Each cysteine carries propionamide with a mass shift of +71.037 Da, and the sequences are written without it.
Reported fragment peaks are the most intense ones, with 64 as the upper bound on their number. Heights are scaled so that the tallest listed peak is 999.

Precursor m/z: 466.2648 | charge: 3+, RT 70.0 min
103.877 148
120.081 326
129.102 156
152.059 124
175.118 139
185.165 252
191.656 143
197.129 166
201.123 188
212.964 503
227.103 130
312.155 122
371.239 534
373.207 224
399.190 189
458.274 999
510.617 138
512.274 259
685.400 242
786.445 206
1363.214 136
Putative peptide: SPVDLVTGGISPVR
Match confidence: 99%
PTMs: none
Mass error: +0.3 ppm
Cleavages seen: 7 of 13
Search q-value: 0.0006
Precursor neutral mass: 1395.773 Da
Order not shown by the fragments: S1-D4, G8-I10, P12-V13
Peaks accounted for: 175.12 -> y1, 197.13 -> internal-PV, 201.12 -> internal-VT, 312.16 -> internal-PVD, 371.24 -> y3, 399.19 -> b4, 458.27 -> y4, 512.27 -> b5, 685.40 -> y7, 786.45 -> y8

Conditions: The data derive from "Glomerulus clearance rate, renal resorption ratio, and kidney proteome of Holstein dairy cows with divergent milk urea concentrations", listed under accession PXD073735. Sample: Bos taurus. Conditions of this sample: strain: German Holstein; material: kidney cortex and medulla; medium: total mixed ration, 15% crude protein. Peptides were generated by digestion with trypsin. MS used: Q Exactive HF.